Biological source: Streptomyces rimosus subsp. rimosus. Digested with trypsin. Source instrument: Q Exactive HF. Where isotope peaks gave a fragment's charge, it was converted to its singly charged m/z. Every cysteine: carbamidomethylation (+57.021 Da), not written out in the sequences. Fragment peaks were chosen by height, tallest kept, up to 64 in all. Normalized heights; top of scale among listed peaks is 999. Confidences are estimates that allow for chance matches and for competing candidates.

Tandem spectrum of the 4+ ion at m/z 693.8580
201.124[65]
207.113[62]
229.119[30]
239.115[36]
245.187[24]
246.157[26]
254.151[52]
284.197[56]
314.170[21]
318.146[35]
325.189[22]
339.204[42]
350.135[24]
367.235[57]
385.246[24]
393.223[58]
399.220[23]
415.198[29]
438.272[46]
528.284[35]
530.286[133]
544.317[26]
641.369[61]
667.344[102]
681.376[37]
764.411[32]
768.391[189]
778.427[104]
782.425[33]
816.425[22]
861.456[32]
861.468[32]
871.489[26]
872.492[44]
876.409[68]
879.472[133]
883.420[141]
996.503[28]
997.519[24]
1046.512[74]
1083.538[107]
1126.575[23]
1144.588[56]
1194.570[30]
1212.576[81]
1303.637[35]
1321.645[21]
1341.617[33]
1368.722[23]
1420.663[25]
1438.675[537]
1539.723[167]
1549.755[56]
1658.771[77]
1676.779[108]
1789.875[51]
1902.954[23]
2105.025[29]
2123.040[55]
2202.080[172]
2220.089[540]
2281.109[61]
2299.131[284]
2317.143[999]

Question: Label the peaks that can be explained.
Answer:
- y2 +AR, 246.157
- y3 +F, 393.223
- y4 +H, 530.286
- y5 +H, 667.344
- y6 +T, 768.391
- y7 +D, 883.420
- y8 +L, 996.503
- y9 +S, 1083.538
- y10 +E, 1212.576
- y11 +E, 1341.617
- y12 +P, 1438.675
- y13 +T, 1539.723
- y14 +H, 1676.779
- y15 +L, 1789.875
- y16 +L, 1902.954
- y18 +GY, 2123.040
- y19 +P, 2220.089
- y20 +P, 2317.143
- b3 +AIV, 284.197
- b4 +T, 385.246
- y12-H2O, 1420.663
- y14-H2O, 1658.771
- y18-H2O, 2105.025
- y19-H2O, 2202.080
- y20-H2O, 2299.131
- b4-H2O, 367.235
- b5-H2O, 438.272
- internal VT, 201.124
- internal LD, 229.119
- internal HT, 239.115
- internal PGY, 318.146
- internal PPGY, 415.198
- internal PPGYL, 528.284
- internal PGYLL, 544.317
- internal PPGYLL, 641.369
- internal PGYLLH, 681.376

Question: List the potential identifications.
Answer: AIVTAPPGYLLHTPEESLDTHHFAR
How sure: 99%

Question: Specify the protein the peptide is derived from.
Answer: OtcR (otcR, A0A0C5CMX1), residues 85 to 109.